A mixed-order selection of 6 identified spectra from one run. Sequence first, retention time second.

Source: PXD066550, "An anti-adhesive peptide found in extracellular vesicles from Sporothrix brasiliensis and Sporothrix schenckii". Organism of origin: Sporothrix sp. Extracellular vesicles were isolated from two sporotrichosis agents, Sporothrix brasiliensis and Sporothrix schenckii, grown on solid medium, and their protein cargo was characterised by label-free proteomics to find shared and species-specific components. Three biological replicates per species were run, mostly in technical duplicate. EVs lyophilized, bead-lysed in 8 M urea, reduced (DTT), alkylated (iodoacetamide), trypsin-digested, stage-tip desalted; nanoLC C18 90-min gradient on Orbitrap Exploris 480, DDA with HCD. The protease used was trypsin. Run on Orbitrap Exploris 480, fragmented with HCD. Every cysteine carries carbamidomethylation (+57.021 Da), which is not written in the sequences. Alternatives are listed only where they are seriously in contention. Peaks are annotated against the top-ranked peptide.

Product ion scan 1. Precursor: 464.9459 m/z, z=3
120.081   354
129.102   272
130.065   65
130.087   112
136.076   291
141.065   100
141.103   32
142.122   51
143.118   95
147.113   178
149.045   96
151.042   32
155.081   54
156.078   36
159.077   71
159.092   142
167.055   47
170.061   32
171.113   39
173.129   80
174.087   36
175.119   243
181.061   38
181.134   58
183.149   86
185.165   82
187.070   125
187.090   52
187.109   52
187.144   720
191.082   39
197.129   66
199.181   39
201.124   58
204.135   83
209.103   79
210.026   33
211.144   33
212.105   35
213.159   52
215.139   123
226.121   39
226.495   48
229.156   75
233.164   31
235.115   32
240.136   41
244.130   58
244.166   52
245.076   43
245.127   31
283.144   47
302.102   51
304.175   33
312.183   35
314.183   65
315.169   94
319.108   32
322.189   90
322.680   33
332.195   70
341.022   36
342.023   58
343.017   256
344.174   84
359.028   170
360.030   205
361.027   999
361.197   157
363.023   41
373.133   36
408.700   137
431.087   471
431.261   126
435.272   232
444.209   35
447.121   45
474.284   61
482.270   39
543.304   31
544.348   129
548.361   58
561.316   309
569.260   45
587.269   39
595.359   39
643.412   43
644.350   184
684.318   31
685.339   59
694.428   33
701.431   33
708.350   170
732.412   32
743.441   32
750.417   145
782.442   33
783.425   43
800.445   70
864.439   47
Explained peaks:
ion	m/z
y1 +K	147.113
y2 +G	204.135
y3 +Q	332.195
y4 +V	431.261
y5 +L	544.348
y6 +V	643.412
b2 +HA	209.103
b3 +L	322.189
b4 +L	435.272
b5 +L	548.361
b7 +SD	750.417
b11^2	595.359
y1-H2O	129.102
y1-NH3	130.087
y2-NH3	187.109
y3-H2O	314.183
y3-NH3	315.169
b3-H2O	304.175
b7-H2O	732.412
Putative peptide: HALLLSDVLVQGK
Estimated probability: 99%
Elution time: 73.9 minutes

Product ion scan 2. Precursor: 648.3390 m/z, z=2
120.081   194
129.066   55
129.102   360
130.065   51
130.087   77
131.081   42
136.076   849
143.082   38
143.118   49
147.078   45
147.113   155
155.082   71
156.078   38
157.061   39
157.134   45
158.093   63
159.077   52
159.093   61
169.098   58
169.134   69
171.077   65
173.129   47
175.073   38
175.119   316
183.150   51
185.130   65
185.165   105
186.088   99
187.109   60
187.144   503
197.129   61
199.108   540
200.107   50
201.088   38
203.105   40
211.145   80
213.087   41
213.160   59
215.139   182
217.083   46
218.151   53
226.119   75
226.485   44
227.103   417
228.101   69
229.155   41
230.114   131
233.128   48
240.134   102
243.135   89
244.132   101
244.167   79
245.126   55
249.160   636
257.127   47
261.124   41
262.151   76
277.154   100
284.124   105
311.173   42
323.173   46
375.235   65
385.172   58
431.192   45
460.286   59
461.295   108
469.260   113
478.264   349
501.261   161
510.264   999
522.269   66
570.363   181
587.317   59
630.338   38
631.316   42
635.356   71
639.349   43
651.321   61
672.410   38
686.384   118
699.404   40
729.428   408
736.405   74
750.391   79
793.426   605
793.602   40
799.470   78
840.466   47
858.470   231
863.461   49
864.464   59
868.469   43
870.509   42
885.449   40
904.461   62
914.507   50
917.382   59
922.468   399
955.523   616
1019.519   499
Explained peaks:
ion	m/z
y1 +R	175.119
y2 +S	262.151
y3 +L	375.235
y4 +M(+15.99)	522.269
y5 +L	635.356
y6 +T	736.405
y7 +G	793.426
y8 +E	922.468
y9 +P	1019.519
y9^2	510.264
b2 +LY	277.154
y1-NH3	158.093
y2-NH3	245.126
y6-CH4SO	672.410
y7-CH4SO	729.428
y8-CH4SO	858.470
y8-H2O	904.461
y9-CH4SO	955.523
y9-CH4SO^2	478.264
y9-H2O^2	501.261
a2	249.160
int. PEG	284.124
int. PEGT	385.172
imm Y	136.076
Putative peptide: LYPEGTLM(+15.99)LSR
Estimated probability: 99%
Elution time: 59.0 minutes

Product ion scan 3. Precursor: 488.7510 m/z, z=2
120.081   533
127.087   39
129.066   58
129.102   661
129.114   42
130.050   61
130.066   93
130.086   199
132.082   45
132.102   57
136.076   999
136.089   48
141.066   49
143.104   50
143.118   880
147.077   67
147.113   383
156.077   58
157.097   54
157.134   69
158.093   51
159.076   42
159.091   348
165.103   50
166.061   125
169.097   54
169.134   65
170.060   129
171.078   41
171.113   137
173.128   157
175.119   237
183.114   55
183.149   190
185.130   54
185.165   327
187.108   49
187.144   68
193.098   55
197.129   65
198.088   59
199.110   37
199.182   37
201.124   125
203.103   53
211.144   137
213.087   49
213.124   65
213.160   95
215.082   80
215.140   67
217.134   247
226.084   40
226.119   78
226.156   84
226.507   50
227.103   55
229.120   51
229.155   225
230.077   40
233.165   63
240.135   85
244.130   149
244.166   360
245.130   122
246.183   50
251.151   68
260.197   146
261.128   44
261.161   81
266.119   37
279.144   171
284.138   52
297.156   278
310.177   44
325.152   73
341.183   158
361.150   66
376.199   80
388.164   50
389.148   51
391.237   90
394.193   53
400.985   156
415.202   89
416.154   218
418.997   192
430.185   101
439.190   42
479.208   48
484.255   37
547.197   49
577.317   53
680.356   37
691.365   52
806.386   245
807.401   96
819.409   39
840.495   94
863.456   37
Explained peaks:
ion	m/z
y1 +K	147.113
y2 +I	260.197
y3 +M	391.237
y4 +W	577.317
y5 +N	691.365
y6 +D	806.386
b2 +GL	171.113
y1-H2O	129.102
y1-NH3	130.086
a2	143.118
int. DNW	416.154
int. DNWM	547.197
imm W	159.091
Putative peptide: GLDNWMIK
Estimated probability: 99%
Elution time: 69.2 minutes

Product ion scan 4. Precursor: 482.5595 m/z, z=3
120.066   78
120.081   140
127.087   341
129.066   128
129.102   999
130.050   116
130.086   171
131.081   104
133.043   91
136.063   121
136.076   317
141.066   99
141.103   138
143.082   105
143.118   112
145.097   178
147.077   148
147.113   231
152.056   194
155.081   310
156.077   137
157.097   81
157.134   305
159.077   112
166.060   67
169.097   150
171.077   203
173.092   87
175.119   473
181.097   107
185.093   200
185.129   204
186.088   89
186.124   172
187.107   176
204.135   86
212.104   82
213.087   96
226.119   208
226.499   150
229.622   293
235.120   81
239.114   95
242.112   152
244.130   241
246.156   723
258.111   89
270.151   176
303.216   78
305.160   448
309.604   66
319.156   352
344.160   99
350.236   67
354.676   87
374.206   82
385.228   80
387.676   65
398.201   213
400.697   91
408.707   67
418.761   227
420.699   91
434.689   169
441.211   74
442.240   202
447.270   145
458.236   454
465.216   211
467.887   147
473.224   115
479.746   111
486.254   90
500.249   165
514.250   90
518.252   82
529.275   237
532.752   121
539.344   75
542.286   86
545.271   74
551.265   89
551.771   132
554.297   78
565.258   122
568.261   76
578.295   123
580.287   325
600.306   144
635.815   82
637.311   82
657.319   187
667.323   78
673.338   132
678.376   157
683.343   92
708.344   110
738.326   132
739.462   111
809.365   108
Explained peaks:
ion	m/z
y1 +K	147.113
y2 +G	204.135
y4 +TC	465.216
y5 +I	578.295
y6 +C	738.326
y7 +A	809.365
b4	500.249
b5 +H	637.311
b5^2	319.156
b6 +A	708.344
b6^2	354.676
b7^2 +C	434.689
y1-H2O	129.102
y1-NH3	130.086
y2-H2O	186.124
y2-NH3	187.107
b2-NH3^2	127.087
b4-NH3^2	242.112
b9-H2O^2	532.752
imm C(cam)	133.043
Putative peptide: IRDDHACITCGK
Estimated probability: 99%
Elution time: 17.1 minutes

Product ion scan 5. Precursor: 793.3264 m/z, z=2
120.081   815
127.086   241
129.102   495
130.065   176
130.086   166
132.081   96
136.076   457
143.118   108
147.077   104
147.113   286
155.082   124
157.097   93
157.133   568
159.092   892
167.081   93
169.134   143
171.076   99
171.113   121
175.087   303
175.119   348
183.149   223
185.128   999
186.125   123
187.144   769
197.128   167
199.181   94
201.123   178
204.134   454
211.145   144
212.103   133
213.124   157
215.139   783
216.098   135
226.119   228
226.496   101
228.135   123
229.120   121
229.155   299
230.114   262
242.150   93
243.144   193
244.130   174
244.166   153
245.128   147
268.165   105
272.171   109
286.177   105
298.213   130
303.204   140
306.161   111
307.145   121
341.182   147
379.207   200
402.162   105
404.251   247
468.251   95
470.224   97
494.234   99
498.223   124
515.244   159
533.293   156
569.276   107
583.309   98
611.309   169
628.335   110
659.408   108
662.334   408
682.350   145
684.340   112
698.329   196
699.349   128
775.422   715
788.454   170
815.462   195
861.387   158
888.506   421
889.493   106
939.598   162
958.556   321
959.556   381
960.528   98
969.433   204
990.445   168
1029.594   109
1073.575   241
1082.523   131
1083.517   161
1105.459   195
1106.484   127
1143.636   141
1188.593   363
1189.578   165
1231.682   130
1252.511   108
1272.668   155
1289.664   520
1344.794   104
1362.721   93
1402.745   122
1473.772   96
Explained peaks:
ion	m/z
y1 +R	175.119
y3 +GF	379.207
y4 +D	494.234
y6 +GF	698.329
y7 +Y	861.387
y8 +E	990.445
y9 +D	1105.459
y10 +M(+15.99)	1252.511
a2	306.161
imm F	120.081
imm Y	136.076
imm W	159.092
Putative peptide: FWM(+15.99)DEYGFDGFR
Estimated probability: 99%
Likely interfering peptide: IALTDNAIIEESLGK, 2+, precursor 793.93. Ions: y1 147.113, b2 185.128, y2 204.134, b3 298.213, y4 404.251, y5 533.293, y6 662.334, y7 775.422, y8 888.506, y12 1289.664, y13 1402.745, y14 1473.772
Elution time: 89.1 minutes

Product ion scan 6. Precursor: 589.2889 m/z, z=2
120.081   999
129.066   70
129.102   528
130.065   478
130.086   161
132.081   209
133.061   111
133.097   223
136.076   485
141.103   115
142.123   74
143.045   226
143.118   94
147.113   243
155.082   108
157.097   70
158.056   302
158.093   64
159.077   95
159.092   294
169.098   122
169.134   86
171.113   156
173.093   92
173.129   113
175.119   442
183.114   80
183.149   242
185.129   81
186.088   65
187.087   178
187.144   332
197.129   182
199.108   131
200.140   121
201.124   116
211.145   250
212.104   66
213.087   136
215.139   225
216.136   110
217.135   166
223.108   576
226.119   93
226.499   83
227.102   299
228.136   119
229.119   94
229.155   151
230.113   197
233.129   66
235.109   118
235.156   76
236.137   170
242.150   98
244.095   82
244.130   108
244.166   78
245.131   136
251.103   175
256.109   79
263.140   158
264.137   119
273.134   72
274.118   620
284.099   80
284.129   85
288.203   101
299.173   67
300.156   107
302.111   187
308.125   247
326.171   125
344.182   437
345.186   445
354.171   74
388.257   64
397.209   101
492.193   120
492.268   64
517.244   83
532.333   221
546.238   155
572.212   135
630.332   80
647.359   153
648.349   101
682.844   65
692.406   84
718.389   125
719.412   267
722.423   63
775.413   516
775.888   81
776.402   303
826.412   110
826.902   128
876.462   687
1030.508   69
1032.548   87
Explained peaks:
ion	m/z
y1 +R	175.119
y2 +L	288.203
y4 +MI	532.333
y5 +D	647.359
y6 +A	718.389
y7 +G	775.413
y8 +T	876.462
b2 +DW	302.111
y1-NH3	158.093
y5-NH3	630.332
b2-H2O	284.099
a2	274.118
imm W	159.092
Putative peptide: DWTGADMILR
Estimated probability: 99%
Elution time: 79.6 minutes